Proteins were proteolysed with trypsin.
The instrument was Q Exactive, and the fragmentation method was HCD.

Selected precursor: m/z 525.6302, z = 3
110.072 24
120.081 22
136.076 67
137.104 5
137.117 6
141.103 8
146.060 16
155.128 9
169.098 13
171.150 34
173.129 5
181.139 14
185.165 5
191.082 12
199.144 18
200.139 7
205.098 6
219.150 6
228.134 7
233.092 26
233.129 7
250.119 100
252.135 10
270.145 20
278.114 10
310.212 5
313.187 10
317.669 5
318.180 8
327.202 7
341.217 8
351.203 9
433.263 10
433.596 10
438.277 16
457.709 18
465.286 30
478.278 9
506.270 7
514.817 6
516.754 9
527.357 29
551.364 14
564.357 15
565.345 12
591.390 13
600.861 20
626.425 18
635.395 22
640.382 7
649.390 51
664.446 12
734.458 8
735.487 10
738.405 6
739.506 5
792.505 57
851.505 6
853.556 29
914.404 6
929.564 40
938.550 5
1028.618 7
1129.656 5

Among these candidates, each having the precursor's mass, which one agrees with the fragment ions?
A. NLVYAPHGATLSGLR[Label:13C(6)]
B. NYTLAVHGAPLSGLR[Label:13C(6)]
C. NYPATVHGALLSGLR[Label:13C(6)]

Which one? C, NYPATVHGALLSGLR[Label:13C(6)]. Ion types: b and y; matched: 5 for A, 5 for B and 13 for C.

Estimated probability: 0.99
Interpreted peaks: 181.14 (y1), 438.28 (y4), 551.36 (y5), 664.45 (y6), 735.49 (y7), 792.51 (y8), 929.56 (y9), 465.29 (y9^2), 514.82 (y10^2), 565.35 (y11^2), 600.86 (y12^2), 649.39 (y13^2), 433.26 (y13^3), 278.11 (b2), 640.38 (y13-H2O^2), 250.12 (a2), 141.10 (int(PA-CO)), 169.10 (int(PA)), 252.14 (int(PAT-H2O)), 270.15 (int(PAT)), 506.27 (int(PATVH)), 110.07 (imm H), 136.08 (imm Y), 433.60 (y13^3+i)